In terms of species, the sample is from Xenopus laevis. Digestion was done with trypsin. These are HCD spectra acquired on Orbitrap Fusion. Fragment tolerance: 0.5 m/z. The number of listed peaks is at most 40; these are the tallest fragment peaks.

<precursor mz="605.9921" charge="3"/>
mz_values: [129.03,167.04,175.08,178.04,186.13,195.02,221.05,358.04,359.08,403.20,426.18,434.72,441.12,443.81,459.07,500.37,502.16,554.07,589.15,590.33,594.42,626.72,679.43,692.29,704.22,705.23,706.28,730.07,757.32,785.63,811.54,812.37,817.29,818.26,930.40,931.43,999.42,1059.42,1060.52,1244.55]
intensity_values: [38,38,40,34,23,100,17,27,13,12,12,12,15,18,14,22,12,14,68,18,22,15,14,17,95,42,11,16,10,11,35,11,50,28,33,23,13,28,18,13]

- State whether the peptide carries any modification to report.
  No, nothing to report.

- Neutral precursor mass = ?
  Computed: 1814.954 Da. Method: (m/z − 1.00728) × 3.

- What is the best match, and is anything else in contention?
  {"GHYTIGKELIDSVLDR": "very high, 99%"}

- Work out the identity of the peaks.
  {"b2": 195.02, "y6": 704.22, "y5": 589.15, "y7": 817.29, "y6 isotope": 705.23, "y1": 175.08, "a2": 167.04, "y14 2+": 811.54, "y8": 930.40, "y7 isotope": 818.26, "y9": 1059.42, "b3": 358.04, "y8 isotope": 931.43, "y10 2+": 594.42, "b9 2+": 500.37, "y9 isotope": 1060.52, "b8 2+": 443.81, "y5 isotope": 590.33, "y13 2+": 730.07, "b4-H2O": 441.12, "b4": 459.07, "b5-H2O": 554.07, "y12 2+": 679.43, "b9": 999.42, "y11": 1244.55, "y3": 403.20, "y4": 502.16, "b8-H2O 2+": 434.72, "b7": 757.32}